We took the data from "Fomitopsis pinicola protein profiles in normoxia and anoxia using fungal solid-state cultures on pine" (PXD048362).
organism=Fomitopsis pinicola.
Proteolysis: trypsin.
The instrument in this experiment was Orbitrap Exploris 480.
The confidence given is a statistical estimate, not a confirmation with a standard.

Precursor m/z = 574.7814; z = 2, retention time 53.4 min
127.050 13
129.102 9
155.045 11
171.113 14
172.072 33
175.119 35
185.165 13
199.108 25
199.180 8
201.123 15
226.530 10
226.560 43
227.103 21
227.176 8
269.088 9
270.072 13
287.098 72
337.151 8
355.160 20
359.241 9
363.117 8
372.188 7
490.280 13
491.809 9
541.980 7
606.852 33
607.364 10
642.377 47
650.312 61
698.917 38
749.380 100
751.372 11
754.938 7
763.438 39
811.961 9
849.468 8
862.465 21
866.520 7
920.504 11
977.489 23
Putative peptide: GNDIVC(+57.02)MAIR
Confidence: 99%
Modified residues: carbamidomethylation on C6
Elemental formula: C46H81N15O15S2
Monoisotopic mass: 1147.5478 Da
Error: +0.4 ppm
Matched intensity: 48%
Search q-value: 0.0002
Order taken from the database: G1-N2, A8-I9
What each peak is:
- b2-17, 155.045
- b2, 172.072
- y1, 175.119
- b3-18, 269.088
- b3-17, 270.072
- b3, 287.098
- y3, 359.241
- internal C(+57.02)MA, 363.117
- y4, 490.280
- y5, 650.312
- y6, 749.380
- y7, 862.465
- y8, 977.489